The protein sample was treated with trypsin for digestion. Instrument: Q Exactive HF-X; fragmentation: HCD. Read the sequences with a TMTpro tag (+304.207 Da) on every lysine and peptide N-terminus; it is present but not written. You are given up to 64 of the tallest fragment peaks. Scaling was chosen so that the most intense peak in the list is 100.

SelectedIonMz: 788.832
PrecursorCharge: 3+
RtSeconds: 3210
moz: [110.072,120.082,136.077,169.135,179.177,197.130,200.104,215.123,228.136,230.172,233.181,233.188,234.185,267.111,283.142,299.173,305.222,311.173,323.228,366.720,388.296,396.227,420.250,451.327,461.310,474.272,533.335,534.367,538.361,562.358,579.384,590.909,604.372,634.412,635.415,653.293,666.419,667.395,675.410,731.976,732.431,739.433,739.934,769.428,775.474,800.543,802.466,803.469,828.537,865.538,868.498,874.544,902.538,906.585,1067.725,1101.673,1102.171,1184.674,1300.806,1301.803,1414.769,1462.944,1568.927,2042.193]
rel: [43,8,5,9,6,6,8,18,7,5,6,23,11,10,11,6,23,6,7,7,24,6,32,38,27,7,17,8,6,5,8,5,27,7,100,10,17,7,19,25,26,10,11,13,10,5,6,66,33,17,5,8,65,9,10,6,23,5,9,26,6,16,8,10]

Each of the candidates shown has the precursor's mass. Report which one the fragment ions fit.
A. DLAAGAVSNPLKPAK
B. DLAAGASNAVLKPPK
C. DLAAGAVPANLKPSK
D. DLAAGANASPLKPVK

C, which is DLAAGAVPANLKPSK.

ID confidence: 0.99
Peak identities: 451.327 is y1 +K; 538.361 is y2 +S; 635.415 is y3 +P; 1067.725 is y4 +K; 534.367 is y4^2+; 590.909 is y5^2+ +L; 1462.944 is y8 +PAN; 731.976 is y8^2+; 420.250 is b1 +D; 533.335 is b2 +L; 604.372 is b3 +A; 675.410 is b4 +A; 732.431 is b5 +G; 803.469 is b6 +A; 902.538 is b7 +V; 1184.674 is b10 +PAN; 865.538 is b12^2+ +LK; 775.474 is a6; 874.544 is a7; 169.135 is VP-CO internal; 197.130 is VP internal; 200.104 is AAG internal; 228.136 is NL internal; 283.142 is PAN internal; 299.173 is ANL internal; 396.227 is PANL internal; 828.537 is PANLK internal